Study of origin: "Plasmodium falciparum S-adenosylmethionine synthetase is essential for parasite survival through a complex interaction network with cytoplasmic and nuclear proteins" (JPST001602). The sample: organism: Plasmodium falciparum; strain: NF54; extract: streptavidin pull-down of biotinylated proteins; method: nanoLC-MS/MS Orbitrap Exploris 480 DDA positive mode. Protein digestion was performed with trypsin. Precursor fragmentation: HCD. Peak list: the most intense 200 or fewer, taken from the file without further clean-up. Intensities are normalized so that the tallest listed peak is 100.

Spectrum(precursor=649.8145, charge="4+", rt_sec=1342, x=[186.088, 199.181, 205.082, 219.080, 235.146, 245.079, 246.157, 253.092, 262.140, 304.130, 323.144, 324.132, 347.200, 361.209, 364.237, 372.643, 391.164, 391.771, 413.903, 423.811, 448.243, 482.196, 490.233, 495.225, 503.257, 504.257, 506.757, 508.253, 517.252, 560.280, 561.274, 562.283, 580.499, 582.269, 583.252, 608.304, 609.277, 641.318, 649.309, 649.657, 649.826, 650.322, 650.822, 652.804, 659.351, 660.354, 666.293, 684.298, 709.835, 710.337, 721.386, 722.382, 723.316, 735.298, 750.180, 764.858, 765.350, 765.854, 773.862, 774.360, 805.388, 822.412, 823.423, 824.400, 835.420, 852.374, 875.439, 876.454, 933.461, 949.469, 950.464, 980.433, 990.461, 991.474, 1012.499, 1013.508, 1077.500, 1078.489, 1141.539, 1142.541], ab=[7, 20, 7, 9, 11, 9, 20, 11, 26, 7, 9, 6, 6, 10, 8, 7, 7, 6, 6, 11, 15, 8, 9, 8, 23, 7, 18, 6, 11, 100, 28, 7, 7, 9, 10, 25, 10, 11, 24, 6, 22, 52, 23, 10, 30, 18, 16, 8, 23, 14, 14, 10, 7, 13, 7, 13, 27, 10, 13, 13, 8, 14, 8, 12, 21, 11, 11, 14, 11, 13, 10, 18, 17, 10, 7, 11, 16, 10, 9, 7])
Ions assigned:
262.140  y2 +DK
361.209  y3 +V
448.243  y4 +S
875.439  y8
1012.499  y9 +H
506.757  y9 2+
1141.539  y10 +E
652.804  y11 2+ +Y
709.835  y12 2+ +N
773.862  y13 2+ +Q
824.400  y14 2+ +T
364.237  b3 +IIH
608.304  b5 +DE
721.386  b6 +L
835.420  b7 +N
949.469  b8 +N
764.858  y13-H2O 2+
765.350  y13-NH3 2+
517.252  b9-NH3 2+
199.181  a2
710.337  y12 2+ 13C
765.854  y13-NH3 2+ 13C
774.360  y13 2+ 13C
1142.541  y10 13C
Match: IIHDELNNTQNYEHAQDISVDK, 99%
Modifications: none; Chemical formula: C110H170N32O41; Share of listed intensity explained: 31%; Cleavage: one end was not made by the enzyme; Residues the ladder does not order: I1-H3, D4-E5, A15-I18, D21-K22